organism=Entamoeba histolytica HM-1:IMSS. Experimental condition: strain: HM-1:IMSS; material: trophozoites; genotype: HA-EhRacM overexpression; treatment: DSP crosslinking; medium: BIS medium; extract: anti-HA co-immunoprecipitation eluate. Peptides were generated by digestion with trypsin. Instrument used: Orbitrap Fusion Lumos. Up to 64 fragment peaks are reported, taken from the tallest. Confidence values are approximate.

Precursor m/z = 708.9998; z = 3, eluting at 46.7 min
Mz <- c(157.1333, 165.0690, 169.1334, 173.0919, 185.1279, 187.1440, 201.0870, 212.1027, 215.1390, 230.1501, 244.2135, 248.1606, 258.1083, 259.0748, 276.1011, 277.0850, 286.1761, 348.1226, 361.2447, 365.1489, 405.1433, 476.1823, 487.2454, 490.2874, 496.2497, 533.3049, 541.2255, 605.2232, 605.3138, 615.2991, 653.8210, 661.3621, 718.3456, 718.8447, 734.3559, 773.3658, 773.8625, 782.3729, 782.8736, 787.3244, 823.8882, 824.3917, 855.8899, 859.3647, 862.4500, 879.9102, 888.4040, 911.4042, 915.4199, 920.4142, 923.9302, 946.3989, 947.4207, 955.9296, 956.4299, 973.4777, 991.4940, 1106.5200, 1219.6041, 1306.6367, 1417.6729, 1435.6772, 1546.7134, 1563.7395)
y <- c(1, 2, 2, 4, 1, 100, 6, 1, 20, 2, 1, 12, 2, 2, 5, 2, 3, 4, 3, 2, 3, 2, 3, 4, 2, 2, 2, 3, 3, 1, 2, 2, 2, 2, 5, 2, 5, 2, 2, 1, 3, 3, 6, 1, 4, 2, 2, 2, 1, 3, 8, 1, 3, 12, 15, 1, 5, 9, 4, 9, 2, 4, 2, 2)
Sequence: TIAEM(+15.99)QESIDEKEDEITK
Reliability: firm, 99%
Modified residues: oxidation on M5 | Share of listed intensity explained: 92% | Backbone bonds with an ion: 15 of 17 | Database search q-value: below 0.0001
Peak assignments: 157.1333 is internal IA-CO, 173.0919 is internal AE-CO, 185.1279 is internal IA, 187.1440 is a2, 201.0870 is internal AE, 215.1390 is b2, 230.1501 is y2-H2O, 248.1606 is y2, 258.1083 is internal QE, 259.0748 is internal EM(+15.99)-H2O, 276.1011 is internal M(+15.99)Q, 277.0850 is internal EM(+15.99), 286.1761 is b3, 348.1226 is internal AEM(+15.99), 361.2447 is y3, 405.1433 is internal EM(+15.99)Q, 476.1823 is internal AEM(+15.99)Q, 487.2454 is y8-H2O²⁺, 490.2874 is y4, 496.2497 is y8²⁺, 605.3138 is y5, 653.8210 is y11²⁺, 718.3456 is y12²⁺, 718.8447 is y12²⁺ isotope, 734.3559 is y6, 773.3658 is y13-H2O²⁺, 773.8625 is y13-NH3²⁺, 782.3729 is y13²⁺, 782.8736 is y13²⁺ isotope, 823.8882 is y14-CH4SO²⁺, 824.3917 is y14-CH4SO²⁺ isotope, 855.8899 is y14²⁺, 862.4500 is y7, 911.4042 is y15-H2O²⁺, 920.4142 is y15²⁺, 923.9302 is y16-CH4SO²⁺, 947.4207 is y16-NH3²⁺, 955.9296 is y16²⁺, 956.4299 is y16²⁺ isotope, 973.4777 is y8-H2O, 991.4940 is y8, 1106.5200 is y9, 1219.6041 is y10, 1306.6367 is y11, 1417.6729 is y12-H2O, 1435.6772 is y12, 1546.7134 is y13-NH3, 1563.7395 is y13